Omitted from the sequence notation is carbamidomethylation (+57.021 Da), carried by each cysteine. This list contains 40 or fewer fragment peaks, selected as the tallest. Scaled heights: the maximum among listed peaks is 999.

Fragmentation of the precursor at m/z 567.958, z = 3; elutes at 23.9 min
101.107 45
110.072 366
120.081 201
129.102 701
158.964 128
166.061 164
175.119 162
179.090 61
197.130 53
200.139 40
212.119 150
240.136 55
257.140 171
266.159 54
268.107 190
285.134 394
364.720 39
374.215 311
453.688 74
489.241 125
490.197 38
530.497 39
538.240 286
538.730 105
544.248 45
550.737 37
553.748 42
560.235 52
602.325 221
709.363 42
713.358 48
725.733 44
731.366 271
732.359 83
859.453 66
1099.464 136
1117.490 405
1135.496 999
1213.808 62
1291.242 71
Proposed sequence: FHKEETAKELDAQR
Confidence: 0.99
Formula: C73H116N22O25; Backbone bonds with an ion: 7 of 13; Measured neutral mass: 1700.852 Da
Fragment matches: {"immonium K": 101.107, "immonium H": 110.072, "immonium F": 120.081, "y1": 175.119, "a2": 257.140, "b2": 285.134, "y3": 374.215, "y4": 489.241, "y5": 602.325, "y12²⁺": 709.363, "y6-H2O": 713.358, "y6": 731.366, "y7": 859.453}

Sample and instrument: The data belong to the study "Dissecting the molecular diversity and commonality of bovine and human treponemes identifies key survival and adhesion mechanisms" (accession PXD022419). Sample details: material: cell pellet. Cleaved with trypsin. What were the spectra measured on? Q Exactive.